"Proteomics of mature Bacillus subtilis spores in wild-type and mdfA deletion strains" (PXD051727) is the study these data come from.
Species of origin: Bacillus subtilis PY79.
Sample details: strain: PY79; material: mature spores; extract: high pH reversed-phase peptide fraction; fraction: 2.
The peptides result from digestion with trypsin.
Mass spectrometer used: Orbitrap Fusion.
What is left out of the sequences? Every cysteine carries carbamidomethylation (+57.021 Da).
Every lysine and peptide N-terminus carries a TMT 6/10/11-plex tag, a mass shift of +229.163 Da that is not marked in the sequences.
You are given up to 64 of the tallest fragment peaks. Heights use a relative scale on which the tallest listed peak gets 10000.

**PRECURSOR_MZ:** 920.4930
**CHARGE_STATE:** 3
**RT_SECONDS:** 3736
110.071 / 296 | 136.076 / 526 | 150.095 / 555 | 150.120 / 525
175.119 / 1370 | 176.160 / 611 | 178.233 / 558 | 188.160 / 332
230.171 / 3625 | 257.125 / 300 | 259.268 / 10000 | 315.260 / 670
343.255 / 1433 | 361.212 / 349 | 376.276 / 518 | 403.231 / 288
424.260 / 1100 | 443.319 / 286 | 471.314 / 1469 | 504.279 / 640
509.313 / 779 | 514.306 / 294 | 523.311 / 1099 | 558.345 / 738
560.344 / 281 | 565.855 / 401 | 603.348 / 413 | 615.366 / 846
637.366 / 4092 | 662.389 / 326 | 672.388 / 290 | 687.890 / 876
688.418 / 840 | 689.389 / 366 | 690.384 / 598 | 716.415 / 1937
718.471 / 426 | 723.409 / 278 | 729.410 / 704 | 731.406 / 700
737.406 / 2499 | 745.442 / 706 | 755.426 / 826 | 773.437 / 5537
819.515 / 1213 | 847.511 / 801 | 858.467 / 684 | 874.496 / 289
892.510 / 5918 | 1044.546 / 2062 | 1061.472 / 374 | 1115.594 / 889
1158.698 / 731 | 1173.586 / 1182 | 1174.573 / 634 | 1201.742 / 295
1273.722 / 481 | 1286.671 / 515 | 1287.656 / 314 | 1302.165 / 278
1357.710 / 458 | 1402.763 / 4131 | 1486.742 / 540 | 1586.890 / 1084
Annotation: {"175.119": "y1", "230.171": "tag ion", "361.212": "b1", "403.231": "y3", "424.260": "b3^2+", "504.279": "y4", "514.306": "b5-H2O^2+", "523.311": "b5^2+", "603.348": "y5", "637.366": "b7^2+", "718.471": "b2", "731.406": "y6", "737.406": "b9^2+", "819.515": "a3", "847.511": "b3", "858.467": "b11^2+", "1044.546": "y9", "1158.698": "b6", "1173.586": "y10", "1273.722": "b7", "1286.671": "y11", "1357.710": "y12", "1402.763": "b8", "1486.742": "y13", "1586.890": "b10"}
Call: MKEPTLDEALEGQQQVTVER - firm
PTMs: only the fixed ones | Elemental formula: C112[13C]8H201N29[15N]2O40S | Monoisotopic mass: 2758.4577 Da | Intensity explained: 41% | Bonds covered: 15 of 19 | From protein: DEAD-box ATP-dependent RNA helicase CshA (cshA, P96614) | Protein's organism: Bacillus subtilis | Measured neutral mass: 2758.457 Da